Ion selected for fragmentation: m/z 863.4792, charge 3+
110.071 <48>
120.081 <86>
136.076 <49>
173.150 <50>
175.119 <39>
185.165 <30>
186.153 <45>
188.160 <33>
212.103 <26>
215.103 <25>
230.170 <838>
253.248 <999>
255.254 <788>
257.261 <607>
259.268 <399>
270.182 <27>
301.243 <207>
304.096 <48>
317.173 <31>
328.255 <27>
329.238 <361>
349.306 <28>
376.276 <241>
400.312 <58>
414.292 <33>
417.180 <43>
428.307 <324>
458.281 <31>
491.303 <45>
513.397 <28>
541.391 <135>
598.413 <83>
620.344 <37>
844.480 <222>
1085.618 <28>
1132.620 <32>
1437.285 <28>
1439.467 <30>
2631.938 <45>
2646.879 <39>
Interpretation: [+229.1629]-VVIGMDVAASEFYK[+229.1629]EDK[+229.1629] [high, 99%]
Mods: a TMT 6/10/11-plex tag on the N-terminus, a TMT 6/10/11-plex tag on K14 and a TMT 6/10/11-plex tag on K17; Mass error: -0.7 ppm; Matched intensity: 46%; Measured neutral mass: 2587.416 Da
Annotated peaks: 376.276: y1+ +K[+229.1629], 491.303: y2+ +D, 620.344: y3+ +E, 329.238: b1+ +[+229.1629]-V, 428.307: b2+ +V, 541.391: b3+ +I, 598.413: b4+ +G, 844.480: b6+ +MD, 1085.618: b9+ +VAA, 301.243: a1+, 400.312: a2+, 513.397: a3+, 270.182: internal-VIG, 304.096: internal-GMD, 417.180: internal-IGMD, 120.081: immonium F, 136.076: immonium Y, 230.170: cleaved tag

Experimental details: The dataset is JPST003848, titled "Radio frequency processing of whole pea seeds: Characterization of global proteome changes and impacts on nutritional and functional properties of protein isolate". Biological source: Lathyrus oleraceus subsp. oleraceus. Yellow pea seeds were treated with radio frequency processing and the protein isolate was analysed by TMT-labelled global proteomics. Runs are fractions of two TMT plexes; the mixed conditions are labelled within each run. The proteins had been digested by trypsin. Acquisition instrument: Q Exactive.